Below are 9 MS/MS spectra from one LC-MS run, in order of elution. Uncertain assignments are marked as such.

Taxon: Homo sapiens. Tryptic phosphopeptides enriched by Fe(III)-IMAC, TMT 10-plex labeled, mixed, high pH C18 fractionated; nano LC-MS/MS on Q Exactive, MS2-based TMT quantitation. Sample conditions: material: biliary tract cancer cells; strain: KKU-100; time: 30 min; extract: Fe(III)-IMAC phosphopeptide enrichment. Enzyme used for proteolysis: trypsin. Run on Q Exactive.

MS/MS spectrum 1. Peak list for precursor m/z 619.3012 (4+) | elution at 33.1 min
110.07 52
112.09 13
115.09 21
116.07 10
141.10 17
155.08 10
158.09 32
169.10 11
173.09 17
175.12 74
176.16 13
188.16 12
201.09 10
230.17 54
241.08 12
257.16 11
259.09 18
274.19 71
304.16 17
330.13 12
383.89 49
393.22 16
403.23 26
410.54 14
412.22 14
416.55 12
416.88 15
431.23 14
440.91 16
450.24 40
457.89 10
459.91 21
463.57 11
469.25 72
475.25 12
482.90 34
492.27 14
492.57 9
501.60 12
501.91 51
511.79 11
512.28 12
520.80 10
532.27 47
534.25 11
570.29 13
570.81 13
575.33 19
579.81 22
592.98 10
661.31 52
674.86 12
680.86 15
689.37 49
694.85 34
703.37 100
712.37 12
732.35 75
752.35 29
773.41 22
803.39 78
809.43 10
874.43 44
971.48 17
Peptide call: [TMT6plex]-RTGS[Phospho]RPSSHGGGGPAAAEEEVR (long shot, 30%) or [TMT6plex]-RTGSRPSS[Phospho]HGGGGPAAAEEEVR (long shot, 30%) or [TMT6plex]-RTGSRPS[Phospho]SHGGGGPAAAEEEVR (long shot, 20%) or [TMT6plex]-RT[Phospho]GSRPSSHGGGGPAAAEEEVR (long shot, 15%)
The doubt is over which residue is modified.
Assigned peaks (best match):
* 110.07 = imm H
* 112.09 = imm R-NH3
* 141.10 = internal PA-CO
* 155.08 = internal GP
* 158.09 = y1-NH3
* 169.10 = internal PA
* 173.09 = internal AE-CO
* 175.12 = y1
* 201.09 = internal AE
* 230.17 = tag ion
* 241.08 = internal EE-H2O
* 257.16 = y2-NH3
* 259.09 = internal EE
* 274.19 = y2
* 330.13 = internal AEE
* 403.23 = y3
* 482.90 = b12^3+
* 501.91 = b13^3+
* 520.80 = b8-H3PO4^2+
* 532.27 = y4
* 534.25 = b14^3+
* 661.31 = y5
* 674.86 = b12-H3PO4^2+
* 703.37 = b13-H3PO4^2+
* 732.35 = y6
* 752.35 = b13^2+
* 803.39 = y7
* 874.43 = y8
* 971.48 = y9

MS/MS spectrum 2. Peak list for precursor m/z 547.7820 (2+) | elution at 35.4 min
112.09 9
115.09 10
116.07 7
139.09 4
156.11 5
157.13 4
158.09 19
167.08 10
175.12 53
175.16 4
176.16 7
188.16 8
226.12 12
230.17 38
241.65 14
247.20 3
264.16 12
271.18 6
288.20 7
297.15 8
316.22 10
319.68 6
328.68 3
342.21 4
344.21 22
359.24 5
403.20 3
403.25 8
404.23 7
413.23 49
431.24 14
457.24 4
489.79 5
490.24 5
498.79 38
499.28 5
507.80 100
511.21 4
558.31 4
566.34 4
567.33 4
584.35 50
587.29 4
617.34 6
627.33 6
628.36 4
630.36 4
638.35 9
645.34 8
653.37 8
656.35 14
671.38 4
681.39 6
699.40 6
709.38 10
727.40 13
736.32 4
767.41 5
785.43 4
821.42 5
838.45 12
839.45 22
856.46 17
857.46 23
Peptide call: [TMT6plex]-NS[Phospho]PQALR (near certain, 99%)
Assigned peaks:
* 112.09 = imm R-NH3
* 158.09 = y1-NH3
* 175.12 = y1
* 230.17 = tag ion
* 271.18 = y2-NH3
* 288.20 = y2
* 297.15 = internal PQA
* 316.22 = a1
* 342.21 = y3-NH3
* 344.21 = b1
* 359.24 = y3
* 413.23 = b2-H3PO4
* 498.79 = parent-H3PO4^2+
* 511.21 = b2
* 567.33 = y5-NH3
* 584.35 = y5
* 638.35 = b4-H3PO4
* 653.37 = y6-H3PO4
* 709.38 = b5-H3PO4
* 736.32 = b4

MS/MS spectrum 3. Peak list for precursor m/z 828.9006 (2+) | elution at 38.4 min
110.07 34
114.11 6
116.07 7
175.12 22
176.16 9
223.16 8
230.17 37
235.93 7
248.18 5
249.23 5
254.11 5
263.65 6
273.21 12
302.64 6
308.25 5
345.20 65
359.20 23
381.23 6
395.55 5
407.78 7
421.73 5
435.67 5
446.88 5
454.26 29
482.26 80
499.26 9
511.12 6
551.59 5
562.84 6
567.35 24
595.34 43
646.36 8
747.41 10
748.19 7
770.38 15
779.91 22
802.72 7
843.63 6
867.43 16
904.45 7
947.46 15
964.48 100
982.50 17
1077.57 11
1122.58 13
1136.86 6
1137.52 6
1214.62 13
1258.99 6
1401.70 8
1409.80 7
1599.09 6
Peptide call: [TMT6plex]-DHLPPPSSAS[Phospho]PSR (very likely, 85%) or [TMT6plex]-DHLPPPSS[Phospho]ASPSR (long shot, 5%)
The doubt is over which residue is modified.
Assigned peaks (best match):
* 110.07 = imm H
* 175.12 = y1
* 230.17 = tag ion
* 345.20 = b1
* 359.20 = y3
* 454.26 = a2
* 482.26 = b2
* 499.26 = y5-H3PO4
* 567.35 = a3
* 595.34 = b3
* 770.38 = y8-H3PO4
* 779.91 = parent-H3PO4^2+
* 867.43 = y9-H3PO4
* 964.48 = y10-H3PO4
* 1077.57 = y11-H3PO4
* 1214.62 = y12-H3PO4

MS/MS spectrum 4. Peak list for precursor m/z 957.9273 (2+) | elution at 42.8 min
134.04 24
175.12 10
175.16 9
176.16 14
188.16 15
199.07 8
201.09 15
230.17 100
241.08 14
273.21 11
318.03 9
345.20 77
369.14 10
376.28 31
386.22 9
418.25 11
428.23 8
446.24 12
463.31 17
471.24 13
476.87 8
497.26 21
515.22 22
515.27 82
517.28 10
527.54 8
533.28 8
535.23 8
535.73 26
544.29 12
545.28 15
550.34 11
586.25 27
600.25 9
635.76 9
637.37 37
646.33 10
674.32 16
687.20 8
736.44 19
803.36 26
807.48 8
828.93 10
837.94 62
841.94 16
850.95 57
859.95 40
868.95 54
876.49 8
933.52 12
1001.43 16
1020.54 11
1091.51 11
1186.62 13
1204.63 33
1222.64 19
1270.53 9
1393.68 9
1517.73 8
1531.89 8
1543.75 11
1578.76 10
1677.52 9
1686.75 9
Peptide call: [TMT6plex]-DTS[Phospho]PSSGS[Phospho]AVSSSK[TMT6plex] (very likely, 85%) or [TMT6plex]-DTS[Phospho]PSS[Phospho]GSAVSSSK[TMT6plex] (long shot, 5%)
The doubt is over which residue is modified.
Assigned peaks (best match):
* 230.17 = tag ion
* 345.20 = b1
* 376.28 = y1
* 418.25 = a2
* 428.23 = b2-H2O
* 446.24 = b2
* 463.31 = y2
* 515.27 = b3-H3PO4
* 550.34 = y3
* 637.37 = y4
* 736.44 = y5
* 807.48 = y6
* 876.49 = y7-H3PO4
* 933.52 = y8-H3PO4
* 1020.54 = y9-H3PO4
* 1204.63 = y11-H3PO4

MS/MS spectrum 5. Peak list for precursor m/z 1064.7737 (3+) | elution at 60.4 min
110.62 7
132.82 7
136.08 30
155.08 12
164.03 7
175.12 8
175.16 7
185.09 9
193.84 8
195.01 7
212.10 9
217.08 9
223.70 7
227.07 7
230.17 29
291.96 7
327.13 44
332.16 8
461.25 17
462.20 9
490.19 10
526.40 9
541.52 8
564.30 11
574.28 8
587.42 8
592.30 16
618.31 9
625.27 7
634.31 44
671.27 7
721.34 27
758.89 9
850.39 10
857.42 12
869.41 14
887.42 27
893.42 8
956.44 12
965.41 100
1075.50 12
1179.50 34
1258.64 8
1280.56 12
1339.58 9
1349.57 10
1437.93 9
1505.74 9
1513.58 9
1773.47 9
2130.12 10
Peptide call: [TMT6plex]-SGSMEEDVDTSPGGDYYTSPSS[Phospho]PTSSSR (very likely, 85%)
Assigned peaks:
* 136.08 = imm Y
* 155.08 = internal PG
* 175.12 = y1
* 185.09 = internal SP
* 212.10 = internal PGG
* 217.08 = internal DT
* 230.17 = tag ion
* 327.13 = internal PGGD
* 332.16 = y3-NH3
* 461.25 = b3
* 490.19 = internal PGGDY
* 564.30 = a4
* 574.28 = b4-H2O
* 592.30 = b4
* 634.31 = y6
* 721.34 = b5
* 850.39 = b6
* 887.42 = y9-H3PO4
* 965.41 = b7
* 1075.50 = y11-H3PO4
* 1179.50 = b9
* 1280.56 = b10
* 1349.57 = b11-H2O

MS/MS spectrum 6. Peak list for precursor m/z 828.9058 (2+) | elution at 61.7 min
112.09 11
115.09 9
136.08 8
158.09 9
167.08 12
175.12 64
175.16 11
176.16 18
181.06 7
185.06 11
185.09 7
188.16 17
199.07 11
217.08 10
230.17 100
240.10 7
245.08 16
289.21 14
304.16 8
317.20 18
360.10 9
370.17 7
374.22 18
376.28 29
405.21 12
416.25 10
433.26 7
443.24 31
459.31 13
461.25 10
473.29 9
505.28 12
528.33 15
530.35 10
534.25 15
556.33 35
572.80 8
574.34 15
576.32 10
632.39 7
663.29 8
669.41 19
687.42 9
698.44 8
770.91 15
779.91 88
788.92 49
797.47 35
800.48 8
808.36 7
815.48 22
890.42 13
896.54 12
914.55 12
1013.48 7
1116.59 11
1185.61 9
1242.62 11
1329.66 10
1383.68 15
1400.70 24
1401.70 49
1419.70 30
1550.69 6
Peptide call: [TMT6plex]-SGS[Phospho]LLQVEETER (near certain, 99%)
Assigned peaks:
* 112.09 = imm R-NH3
* 158.09 = y1-NH3
* 175.12 = y1
* 230.17 = tag ion
* 289.21 = a1
* 304.16 = y2
* 317.20 = b1
* 374.22 = b2
* 405.21 = y3
* 443.24 = b3-H3PO4
* 534.25 = y4
* 556.33 = b4-H3PO4
* 663.29 = y5
* 669.41 = b5-H3PO4
* 779.91 = parent-H3PO4^2+
* 797.47 = b6-H3PO4
* 890.42 = y7
* 896.54 = b7-H3PO4
* 1116.59 = y9
* 1185.61 = y10-H3PO4
* 1242.62 = y11-H3PO4

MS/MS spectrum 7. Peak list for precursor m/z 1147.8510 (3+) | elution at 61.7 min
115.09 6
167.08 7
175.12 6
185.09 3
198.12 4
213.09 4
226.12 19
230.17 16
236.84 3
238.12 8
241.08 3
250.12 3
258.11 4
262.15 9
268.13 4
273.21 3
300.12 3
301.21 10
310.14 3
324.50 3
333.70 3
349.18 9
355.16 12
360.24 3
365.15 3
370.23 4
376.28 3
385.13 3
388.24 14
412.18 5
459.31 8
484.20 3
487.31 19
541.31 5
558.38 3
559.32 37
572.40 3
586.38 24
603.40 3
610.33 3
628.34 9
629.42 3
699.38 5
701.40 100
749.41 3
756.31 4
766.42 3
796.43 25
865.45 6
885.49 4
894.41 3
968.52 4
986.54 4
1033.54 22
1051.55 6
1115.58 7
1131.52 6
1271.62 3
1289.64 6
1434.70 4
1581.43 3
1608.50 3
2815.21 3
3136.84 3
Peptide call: [TMT6plex]-ASVVDPSTESSPAPQEGS[Phospho]EQPASPAS[Phospho]PLSSR (toss-up, 50%) or [TMT6plex]-ASVVDPSTESSPAPQEGSEQPAS[Phospho]PAS[Phospho]PLSSR (toss-up, 40%) or [TMT6plex]-ASVVDPSTESS[Phospho]PAPQEGSEQPASPAS[Phospho]PLSSR (long shot, 5%)
The doubt is over which residue is modified.
Assigned peaks (best match):
* 167.08 = internal PS-H2O
* 175.12 = y1
* 185.09 = internal PS
* 198.12 = internal PQ-CO
* 213.09 = internal DP
* 226.12 = internal PQ
* 230.17 = tag ion
* 258.11 = internal QE
* 262.15 = y2
* 273.21 = a1
* 300.12 = internal DPS
* 301.21 = b1
* 349.18 = y3
* 355.16 = internal PQE
* 360.24 = a2
* 370.23 = b2-H2O
* 388.24 = b2
* 412.18 = internal PQEG
* 459.31 = a3
* 487.31 = b3
* 541.31 = y5-H2O
* 558.38 = a4
* 559.32 = y5
* 586.38 = b4
* 628.34 = y6-H3PO4
* 699.38 = y7-H3PO4
* 701.40 = b5
* 796.43 = y8-H3PO4
* 885.49 = b7
* 894.41 = y8
* 968.52 = b8-H2O
* 986.54 = b8
* 1051.55 = y11-H3PO4
* 1115.58 = b9
* 1131.52 = y11-H2O
* 1271.62 = b11-H2O
* 1289.64 = b11

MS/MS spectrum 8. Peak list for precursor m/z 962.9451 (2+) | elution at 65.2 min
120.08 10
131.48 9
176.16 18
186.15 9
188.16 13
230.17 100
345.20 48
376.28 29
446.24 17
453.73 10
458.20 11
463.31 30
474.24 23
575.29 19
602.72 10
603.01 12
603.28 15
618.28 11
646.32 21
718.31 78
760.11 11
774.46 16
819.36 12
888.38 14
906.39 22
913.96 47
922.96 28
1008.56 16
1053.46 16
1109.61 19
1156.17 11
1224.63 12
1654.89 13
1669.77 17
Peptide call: [TMT6plex]-DEEDTSFES[Phospho]LSK[TMT6plex] (near certain, 98%)
Assigned peaks:
* 120.08 = imm F
* 230.17 = tag ion
* 345.20 = b1
* 376.28 = y1
* 446.24 = a2
* 463.31 = y2
* 474.24 = b2
* 575.29 = a3
* 603.28 = b3
* 718.31 = b4
* 774.46 = y5-H3PO4
* 819.36 = b5
* 888.38 = b6-H2O
* 906.39 = b6
* 913.96 = parent-H3PO4^2+
* 1008.56 = y7-H3PO4
* 1053.46 = b7
* 1109.61 = y8-H3PO4
* 1224.63 = y9-H3PO4

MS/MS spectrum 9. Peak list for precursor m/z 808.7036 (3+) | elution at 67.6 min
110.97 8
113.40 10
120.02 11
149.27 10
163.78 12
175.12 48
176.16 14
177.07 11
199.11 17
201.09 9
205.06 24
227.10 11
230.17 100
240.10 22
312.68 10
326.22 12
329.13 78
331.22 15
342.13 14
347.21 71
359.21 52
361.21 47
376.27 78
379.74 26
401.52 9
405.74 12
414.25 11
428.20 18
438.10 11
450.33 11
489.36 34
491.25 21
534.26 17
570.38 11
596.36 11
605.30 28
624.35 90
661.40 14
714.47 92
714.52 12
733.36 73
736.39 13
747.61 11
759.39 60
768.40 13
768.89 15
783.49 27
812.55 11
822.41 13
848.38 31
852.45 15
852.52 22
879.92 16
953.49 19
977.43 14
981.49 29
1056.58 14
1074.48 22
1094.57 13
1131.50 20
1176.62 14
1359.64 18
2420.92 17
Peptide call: [TMT6plex]-EPVS[Phospho]PMELTGPEDGAASSGAGR (near certain, 99%)
Assigned peaks:
* 175.12 = y1
* 230.17 = tag ion
* 331.22 = a1
* 342.13 = internal PED
* 359.21 = b1
* 534.26 = y6
* 605.30 = y7
* 624.35 = b4-H3PO4
* 733.36 = y9
* 848.38 = y10
* 852.45 = b6-H3PO4
* 977.43 = y11
* 981.49 = b7-H3PO4
* 1074.48 = y12
* 1094.57 = b8-H3PO4
* 1131.50 = y13